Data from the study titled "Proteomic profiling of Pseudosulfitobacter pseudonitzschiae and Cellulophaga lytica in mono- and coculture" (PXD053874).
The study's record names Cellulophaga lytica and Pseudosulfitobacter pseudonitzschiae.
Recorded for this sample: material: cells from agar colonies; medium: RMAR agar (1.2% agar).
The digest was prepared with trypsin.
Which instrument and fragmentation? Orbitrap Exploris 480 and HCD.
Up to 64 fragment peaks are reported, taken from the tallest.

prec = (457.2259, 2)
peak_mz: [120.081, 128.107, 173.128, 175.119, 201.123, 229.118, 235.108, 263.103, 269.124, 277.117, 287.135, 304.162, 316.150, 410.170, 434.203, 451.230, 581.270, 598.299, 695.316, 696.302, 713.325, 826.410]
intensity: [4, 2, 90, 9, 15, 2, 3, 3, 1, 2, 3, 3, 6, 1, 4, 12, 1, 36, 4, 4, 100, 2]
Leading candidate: SLDFFER - very strong, 99%
Modifications: none | Monoisotopic mass: 912.4341 Da | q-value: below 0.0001 | From protein: Cellulase (Celly_0304, F0RHN0) | Location: 11-17 | Measured neutral mass: 912.437 Da | Residues the ladder does not order: none
Fragment annotation: 713.325 = y5; 173.128 = a2; 598.299 = y4; 201.123 = b2; 451.230 = y3; 175.119 = y1; 316.150 = b3; 120.081 = imm. F; 696.302 = y5-NH3; 695.316 = y5-H2O; 434.203 = y3-NH3; 235.108 = internal-DF-CO; 263.103 = internal-DF; 304.162 = y2; 287.135 = y2-NH3; 826.410 = y6; 229.118 = internal-LD; 277.117 = internal-FE; 581.270 = y4-NH3; 410.170 = internal-DFF